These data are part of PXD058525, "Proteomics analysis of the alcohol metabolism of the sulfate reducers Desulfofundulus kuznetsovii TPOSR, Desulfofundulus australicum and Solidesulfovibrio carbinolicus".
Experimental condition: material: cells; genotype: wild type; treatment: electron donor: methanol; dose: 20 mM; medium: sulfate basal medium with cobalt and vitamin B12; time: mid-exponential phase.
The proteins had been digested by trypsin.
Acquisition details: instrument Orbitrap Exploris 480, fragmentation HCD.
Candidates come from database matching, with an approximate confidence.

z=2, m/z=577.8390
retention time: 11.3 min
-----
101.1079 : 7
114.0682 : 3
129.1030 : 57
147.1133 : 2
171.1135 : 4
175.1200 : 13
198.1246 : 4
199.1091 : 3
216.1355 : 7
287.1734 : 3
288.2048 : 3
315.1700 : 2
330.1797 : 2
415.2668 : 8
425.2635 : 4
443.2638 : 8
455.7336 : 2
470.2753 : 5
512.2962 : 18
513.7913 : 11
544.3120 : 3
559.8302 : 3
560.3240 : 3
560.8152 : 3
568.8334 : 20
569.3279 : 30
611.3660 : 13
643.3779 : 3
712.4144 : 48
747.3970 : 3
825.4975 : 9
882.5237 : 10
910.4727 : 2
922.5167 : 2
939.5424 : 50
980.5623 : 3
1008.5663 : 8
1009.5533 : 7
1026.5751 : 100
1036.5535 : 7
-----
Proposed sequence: KSGGITVSHLR (99%)
Modifications: none; Elemental formula: C49H87N17O15; Theoretical neutral mass: 1153.6568 Da; Precursor error: +5.8 ppm; Bond coverage: 10 of 10; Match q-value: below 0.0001; Protein: Pyruvate:ferredoxin oxidoreductase (nifJ, A0A4P6HK05); Location: 459-469; Precursor neutral mass: 1153.663 Da; Order taken from the database: none
Explained peaks:
m/z 175.12: y1
m/z 288.20: y2
m/z 425.26: y3
m/z 512.30: y4
m/z 611.37: y5
m/z 712.41: y6
m/z 825.50: y7
m/z 882.52: y8
m/z 939.54: y9
m/z 470.28: y9²⁺
m/z 1026.58: y10
m/z 513.79: y10²⁺
m/z 216.14: b2
m/z 330.18: b4
m/z 443.26: b5
m/z 544.31: b6
m/z 643.38: b7
m/z 980.56: b10
m/z 922.52: y9-NH3
m/z 1008.57: y10-H2O
m/z 1009.55: y10-NH3
m/z 198.12: b2-H2O
m/z 199.11: b2-NH3
m/z 101.11: a1
m/z 415.27: a5
m/z 568.83: p-H2O²⁺
m/z 569.33: p-NH3²⁺
m/z 171.11: int GI
m/z 315.17: int SGGI